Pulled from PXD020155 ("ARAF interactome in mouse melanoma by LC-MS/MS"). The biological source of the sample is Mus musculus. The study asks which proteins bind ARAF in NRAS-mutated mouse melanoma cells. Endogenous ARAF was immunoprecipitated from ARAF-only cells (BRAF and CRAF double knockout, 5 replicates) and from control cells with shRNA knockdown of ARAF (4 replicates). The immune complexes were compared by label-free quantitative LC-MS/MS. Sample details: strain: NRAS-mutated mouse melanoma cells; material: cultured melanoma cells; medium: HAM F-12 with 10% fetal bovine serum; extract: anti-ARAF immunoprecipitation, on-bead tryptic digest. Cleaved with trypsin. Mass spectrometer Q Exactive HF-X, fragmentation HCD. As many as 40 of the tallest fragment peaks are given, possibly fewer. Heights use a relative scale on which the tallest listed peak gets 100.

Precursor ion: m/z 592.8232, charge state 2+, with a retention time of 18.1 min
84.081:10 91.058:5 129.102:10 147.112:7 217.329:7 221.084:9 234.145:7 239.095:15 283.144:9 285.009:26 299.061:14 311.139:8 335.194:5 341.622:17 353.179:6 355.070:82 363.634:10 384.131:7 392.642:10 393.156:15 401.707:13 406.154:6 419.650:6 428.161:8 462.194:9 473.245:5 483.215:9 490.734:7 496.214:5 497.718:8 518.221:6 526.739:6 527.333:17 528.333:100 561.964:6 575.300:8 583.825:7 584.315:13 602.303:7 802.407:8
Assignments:
147.112: y1 +K
234.145: y2 +S
335.194: y3 +T
129.102: y1-H2O
583.825: precursor-H2O++
584.315: precursor-NH3++
84.081: immonium K-NH3
Likeliest peptide: QHRLDTVTSK [90%]
Chemical formula: C49H85N17O17
Calculated mass: 1183.6309 Da
Cleavages seen: 3 of 9
From protein: DNA repair protein RAD50 (Rad50, P70388)
Taxon: Mus musculus
Observed mass: 1183.632 Da